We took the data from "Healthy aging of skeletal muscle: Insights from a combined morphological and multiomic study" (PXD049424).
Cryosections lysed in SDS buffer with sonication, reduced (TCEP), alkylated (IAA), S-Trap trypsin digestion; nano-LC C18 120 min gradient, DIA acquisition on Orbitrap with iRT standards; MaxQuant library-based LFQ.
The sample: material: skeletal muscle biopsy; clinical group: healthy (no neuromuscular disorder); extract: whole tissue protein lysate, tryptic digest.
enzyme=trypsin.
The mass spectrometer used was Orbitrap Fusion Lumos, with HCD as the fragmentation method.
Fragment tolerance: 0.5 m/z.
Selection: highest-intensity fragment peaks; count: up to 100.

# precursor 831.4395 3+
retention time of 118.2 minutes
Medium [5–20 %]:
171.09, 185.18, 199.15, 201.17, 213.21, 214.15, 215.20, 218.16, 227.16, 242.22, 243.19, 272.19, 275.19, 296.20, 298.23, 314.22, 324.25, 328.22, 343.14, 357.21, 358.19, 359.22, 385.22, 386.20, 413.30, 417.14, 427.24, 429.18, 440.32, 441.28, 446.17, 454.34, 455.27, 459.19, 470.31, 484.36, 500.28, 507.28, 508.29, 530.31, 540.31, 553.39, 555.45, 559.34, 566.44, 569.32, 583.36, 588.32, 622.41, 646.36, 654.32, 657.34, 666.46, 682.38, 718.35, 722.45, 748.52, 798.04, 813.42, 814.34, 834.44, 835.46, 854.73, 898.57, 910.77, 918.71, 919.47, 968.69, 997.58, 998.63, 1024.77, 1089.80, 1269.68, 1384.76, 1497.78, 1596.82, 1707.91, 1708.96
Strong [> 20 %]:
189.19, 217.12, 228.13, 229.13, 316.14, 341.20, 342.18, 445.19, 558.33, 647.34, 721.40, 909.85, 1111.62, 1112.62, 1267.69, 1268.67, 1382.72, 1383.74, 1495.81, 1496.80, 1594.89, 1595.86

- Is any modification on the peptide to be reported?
  Negative.

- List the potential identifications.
  SEVELVQIVIDGVNYLVDCEKK
Est. probability: 0.99

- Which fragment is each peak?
  a2 at 189.19 | b2-H2O at 199.15 | b2 at 217.12 | y2 at 275.19 | b3-H2O at 298.23 | b3 at 316.14 | b4-H2O at 427.24 | b4 at 445.19 | b4 M+1 at 446.17 | y4 at 507.28 | a5 at 530.31 | b5-H2O at 540.31 | b5 at 558.33 | b5 M+1 at 559.34 | y5 at 622.41 | b6 at 657.34 | y6 at 721.40 | y13++ or b14++ at 748.52 | y14++ at 798.04 | y7 at 834.44 | y15++ at 854.73 | b8 at 898.57 | y16++ at 918.71 | y8 or b9 at 997.58 | y18++ at 1024.77 | y9 at 1111.62 | y9 M+1 at 1112.62 | y11 at 1267.69 | y11 M+1 at 1268.67 | y12 at 1382.72 | y12 M+1 at 1383.74 | y13 or b14 at 1495.81 | y14 at 1594.89 | y14 M+1 at 1595.86 | y15 at 1707.91 | y15 M+1 at 1708.96